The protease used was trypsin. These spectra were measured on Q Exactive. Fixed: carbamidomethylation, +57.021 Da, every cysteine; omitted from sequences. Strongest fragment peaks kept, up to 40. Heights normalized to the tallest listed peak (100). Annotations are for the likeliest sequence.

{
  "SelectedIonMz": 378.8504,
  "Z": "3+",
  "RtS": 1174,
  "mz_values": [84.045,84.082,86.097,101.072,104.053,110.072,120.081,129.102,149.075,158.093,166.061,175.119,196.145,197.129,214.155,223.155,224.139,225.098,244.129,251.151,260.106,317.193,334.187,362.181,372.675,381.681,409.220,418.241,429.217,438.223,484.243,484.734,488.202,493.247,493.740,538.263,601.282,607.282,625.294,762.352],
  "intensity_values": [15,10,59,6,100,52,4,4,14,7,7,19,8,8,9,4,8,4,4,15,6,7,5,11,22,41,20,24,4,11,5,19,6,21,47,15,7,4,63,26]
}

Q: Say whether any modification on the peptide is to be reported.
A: None.

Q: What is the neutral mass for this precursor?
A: 1133.529 Da, found by subtracting 1.00728 from the m/z and multiplying the difference by 3.

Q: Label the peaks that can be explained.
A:
mz,ion
175.119,y1
409.220,y3
538.263,y4
625.294,y5
762.352,y6
381.681,y6^2
438.223,y7^2
260.106,b2
158.093,y1-17
607.282,y5-18
372.675,y6-18^2
429.217,y7-18^2
493.247,y8-18^2
493.740,y8-17^2
223.155,internal LH-28
225.098,internal HS
251.151,internal LH
84.045,immonium E-18
86.097,immonium L/I
101.072,immonium Q
104.053,immonium M
110.072,immonium H
120.081,immonium F

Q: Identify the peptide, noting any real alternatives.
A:
  MQLHSESFR (prob. 0.99)

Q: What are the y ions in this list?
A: y1, y3, y4, y5, y6 and y7.